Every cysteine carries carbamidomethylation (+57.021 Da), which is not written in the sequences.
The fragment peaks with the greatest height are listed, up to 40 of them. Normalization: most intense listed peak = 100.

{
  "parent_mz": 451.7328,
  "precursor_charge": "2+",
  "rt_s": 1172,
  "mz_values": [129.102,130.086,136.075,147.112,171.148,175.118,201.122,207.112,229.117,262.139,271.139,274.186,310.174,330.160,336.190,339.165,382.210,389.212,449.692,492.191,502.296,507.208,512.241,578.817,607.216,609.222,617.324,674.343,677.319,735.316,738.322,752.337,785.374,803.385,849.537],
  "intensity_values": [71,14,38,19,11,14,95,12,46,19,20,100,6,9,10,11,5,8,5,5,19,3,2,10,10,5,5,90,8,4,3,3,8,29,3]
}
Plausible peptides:
* VEGDLDVR (0.99)
PTMs: none; Mass error: +0.6 ppm; Bond coverage: 7 of 7; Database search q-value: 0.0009; Neutral mass: 901.451 Da
Peak identities:
175.118	y1
274.186	y2
389.212	y3
502.296	y4
617.324	y5
674.343	y6
803.385	y7
229.117	b2
785.374	y7-H2O
201.122	a2

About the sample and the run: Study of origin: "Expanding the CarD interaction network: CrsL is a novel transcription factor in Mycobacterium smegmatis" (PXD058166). Sample origin: Mycolicibacterium smegmatis. Sample details: material: cells; genotype: CarD-FLAG; treatment: anhydrotetracycline induction; dose: 1 ng/mL anhydrotetracycline; time: stationary phase (24 h); medium: Middlebrook 7H9 with 0.2% glycerol and 0.05% Tween 80; extract: anti-FLAG immunoprecipitation eluate. Enzymatic digestion was performed using trypsin. The instrument in this experiment was Orbitrap Fusion Lumos; ions were fragmented by HCD.